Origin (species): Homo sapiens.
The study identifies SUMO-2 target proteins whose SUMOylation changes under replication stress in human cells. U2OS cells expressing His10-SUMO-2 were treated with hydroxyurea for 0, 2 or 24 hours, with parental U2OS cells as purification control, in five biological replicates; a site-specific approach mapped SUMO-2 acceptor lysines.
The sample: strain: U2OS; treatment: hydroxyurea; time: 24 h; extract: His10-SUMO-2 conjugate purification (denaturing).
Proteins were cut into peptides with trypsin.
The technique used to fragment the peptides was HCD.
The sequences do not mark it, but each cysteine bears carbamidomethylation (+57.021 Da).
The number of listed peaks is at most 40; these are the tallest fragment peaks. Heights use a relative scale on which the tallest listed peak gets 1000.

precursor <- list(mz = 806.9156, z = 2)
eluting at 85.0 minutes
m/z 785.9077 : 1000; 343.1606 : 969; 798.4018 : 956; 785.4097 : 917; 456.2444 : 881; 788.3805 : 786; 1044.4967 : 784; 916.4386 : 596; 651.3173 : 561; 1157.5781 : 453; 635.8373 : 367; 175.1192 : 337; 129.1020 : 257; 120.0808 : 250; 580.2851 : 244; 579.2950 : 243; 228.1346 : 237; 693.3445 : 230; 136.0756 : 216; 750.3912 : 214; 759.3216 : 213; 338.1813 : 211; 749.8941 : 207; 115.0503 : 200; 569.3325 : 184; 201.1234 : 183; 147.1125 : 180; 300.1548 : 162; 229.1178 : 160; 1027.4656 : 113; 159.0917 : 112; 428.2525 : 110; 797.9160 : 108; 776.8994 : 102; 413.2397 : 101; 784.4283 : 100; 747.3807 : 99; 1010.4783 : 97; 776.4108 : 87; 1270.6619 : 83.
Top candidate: (+43.01)-ALDLLQQHANQYR
Assignment confidence: high
PTMs: carbamylation on the N-terminus
Elemental formula: C69H109N23O22
Calculated monoisotopic mass: 1611.8118 Da
Error: +3.0 ppm
Bonds covered: 11 of 12
Stretches of unproven order: N10-Q11
Peak labels:
115.0503,b1
136.0756,imm Y
175.1192,y1
201.1234,int LD-CO
228.1346,b2
229.1178,int LD
338.1813,y2
343.1606,b3
428.2525,a4
456.2444,b4
569.3325,b5
579.2950,y9++
580.2851,y4
635.8373,y10++
651.3173,y5
693.3445,y11++
749.8941,y12++
750.3912,y12++ isotope
788.3805,y6
797.9160,parent-H2O++
798.4018,parent-NH3++
916.4386,y7
1027.4656,y8-NH3
1044.4967,y8
1157.5781,y9
1270.6619,y10